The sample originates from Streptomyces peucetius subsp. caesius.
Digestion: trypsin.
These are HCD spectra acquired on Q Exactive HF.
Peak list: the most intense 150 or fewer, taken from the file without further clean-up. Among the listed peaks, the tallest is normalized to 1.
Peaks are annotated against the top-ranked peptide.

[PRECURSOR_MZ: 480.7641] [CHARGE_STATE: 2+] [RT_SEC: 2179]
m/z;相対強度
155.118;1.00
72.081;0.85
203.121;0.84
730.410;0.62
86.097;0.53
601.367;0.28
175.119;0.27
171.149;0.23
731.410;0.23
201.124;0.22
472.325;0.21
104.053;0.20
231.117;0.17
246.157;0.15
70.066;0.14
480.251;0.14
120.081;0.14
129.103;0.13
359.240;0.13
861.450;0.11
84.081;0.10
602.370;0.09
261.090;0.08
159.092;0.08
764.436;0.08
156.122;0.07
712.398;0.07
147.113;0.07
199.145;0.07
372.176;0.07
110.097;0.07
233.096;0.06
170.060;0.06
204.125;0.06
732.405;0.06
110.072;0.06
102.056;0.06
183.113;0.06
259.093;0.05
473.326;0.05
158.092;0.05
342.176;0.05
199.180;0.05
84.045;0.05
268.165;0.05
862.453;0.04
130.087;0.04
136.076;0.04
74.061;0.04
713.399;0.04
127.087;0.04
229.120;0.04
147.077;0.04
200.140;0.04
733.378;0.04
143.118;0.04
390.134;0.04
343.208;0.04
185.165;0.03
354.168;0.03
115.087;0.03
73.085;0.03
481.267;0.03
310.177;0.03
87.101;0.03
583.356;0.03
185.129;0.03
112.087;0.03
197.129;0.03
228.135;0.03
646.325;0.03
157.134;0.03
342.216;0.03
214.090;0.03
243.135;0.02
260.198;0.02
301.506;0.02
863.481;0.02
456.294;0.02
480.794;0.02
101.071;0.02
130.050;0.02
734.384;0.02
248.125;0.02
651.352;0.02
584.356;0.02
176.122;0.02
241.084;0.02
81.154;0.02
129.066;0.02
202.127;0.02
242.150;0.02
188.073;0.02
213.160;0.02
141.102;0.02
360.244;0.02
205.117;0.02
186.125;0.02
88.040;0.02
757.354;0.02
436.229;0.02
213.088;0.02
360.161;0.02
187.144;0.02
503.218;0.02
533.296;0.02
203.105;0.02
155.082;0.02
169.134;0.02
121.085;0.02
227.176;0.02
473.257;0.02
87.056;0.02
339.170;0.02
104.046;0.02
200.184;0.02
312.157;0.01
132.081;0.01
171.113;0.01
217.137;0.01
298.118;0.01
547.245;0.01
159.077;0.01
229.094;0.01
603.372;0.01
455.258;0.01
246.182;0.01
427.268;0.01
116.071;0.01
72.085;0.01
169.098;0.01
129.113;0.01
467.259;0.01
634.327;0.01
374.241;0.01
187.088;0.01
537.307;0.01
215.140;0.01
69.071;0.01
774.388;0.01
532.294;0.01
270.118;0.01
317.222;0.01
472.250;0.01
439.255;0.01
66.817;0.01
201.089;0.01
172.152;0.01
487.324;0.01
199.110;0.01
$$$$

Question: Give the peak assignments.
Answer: [(175.119, "y1"), (246.157, "y2"), (359.240, "y3"), (472.325, "y4"), (601.367, "y5"), (730.410, "y6"), (861.450, "y7"), (231.117, "b2"), (360.161, "b3"), (158.092, "y1-NH3"), (342.216, "y3-NH3"), (583.356, "y5-H2O"), (712.398, "y6-H2O"), (203.121, "a2"), (472.250, "p-NH3^2"), (157.134, "int(IA-CO)"), (185.129, "int(IA)"), (199.180, "int(LI-CO)"), (215.140, "int(EL-CO)"), (227.176, "int(LI)"), (233.096, "int(ME-CO)"), (241.084, "int(EE-H2O)"), (243.135, "int(EL)"), (259.093, "int(EE)"), (261.090, "int(ME)"), (354.168, "int(EEL-H2O)"), (372.176, "int(EEL)"), (390.134, "int(MEE)"), (503.218, "int(MEEL)"), (72.081, "Imm-V"), (84.045, "Imm-E-H2O"), (86.097, "Imm-L/I"), (102.056, "Imm-E"), (104.053, "Imm-M"), (112.087, "Imm-R-NH3"), (129.113, "Imm-R"), (73.085, "Imm-V 13C"), (87.101, "Imm-L/I 13C"), (176.122, "y1 13C"), (200.184, "int(LI-CO) 13C"), (204.125, "a2 13C"), (360.244, "y3 13C"), (473.326, "y4 13C"), (584.356, "y5-H2O 13C"), (602.370, "y5 13C"), (603.372, "y5 13C2"), (713.399, "y6-H2O 13C"), (731.410, "y6 13C"), (862.453, "y7 13C")]

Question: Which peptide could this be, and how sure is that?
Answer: {"VMEELIAR": "99%"}

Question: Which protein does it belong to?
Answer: Kynureninase (kynU, A0ABY6I9D9), residues 351 to 358.